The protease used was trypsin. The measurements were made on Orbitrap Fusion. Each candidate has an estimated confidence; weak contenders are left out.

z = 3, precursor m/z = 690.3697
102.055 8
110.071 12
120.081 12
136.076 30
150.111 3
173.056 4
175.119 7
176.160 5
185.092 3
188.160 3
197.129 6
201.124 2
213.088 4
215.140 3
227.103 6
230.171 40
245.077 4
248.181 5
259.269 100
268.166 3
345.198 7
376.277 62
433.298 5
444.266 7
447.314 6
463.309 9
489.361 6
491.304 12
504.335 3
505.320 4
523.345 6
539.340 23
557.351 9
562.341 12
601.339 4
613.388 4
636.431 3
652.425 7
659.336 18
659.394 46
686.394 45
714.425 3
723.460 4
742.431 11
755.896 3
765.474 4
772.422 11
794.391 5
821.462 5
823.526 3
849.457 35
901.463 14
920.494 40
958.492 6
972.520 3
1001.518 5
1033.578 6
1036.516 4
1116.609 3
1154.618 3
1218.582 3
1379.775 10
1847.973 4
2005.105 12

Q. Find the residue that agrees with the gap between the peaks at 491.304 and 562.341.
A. Delta = 71.037; match: alanine (A) (residue mass 71.037).

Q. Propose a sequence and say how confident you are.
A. (+229.16)-DVIEYALTEM(+15.99)PAN(+0.98)K(+229.16)
Estimated confidence: 99%

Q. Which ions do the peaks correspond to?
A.
* 376.28 = y1 +K(+229.16)
* 491.30 = y2 +N(+0.98)
* 562.34 = y3 +A
* 659.39 = y4 +P
* 1036.52 = y7 +TEM(+15.99)
* 345.20 = b1 +(+229.16)-D
* 444.27 = b2 +V
* 557.35 = b3 +I
* 686.39 = b4 +E
* 849.46 = b5 +Y
* 920.49 = b6 +A
* 1033.58 = b7 +L
* 742.43 = y5-CH4SO
* 972.52 = y7-CH4SO
* 539.34 = b3-H2O
* 1116.61 = b8-H2O
* 821.46 = a5
* 197.13 = internal LT-H2O
* 215.14 = internal LT
* 102.06 = Imm-E
* 136.08 = Imm-Y
* 230.17 = cleaved tag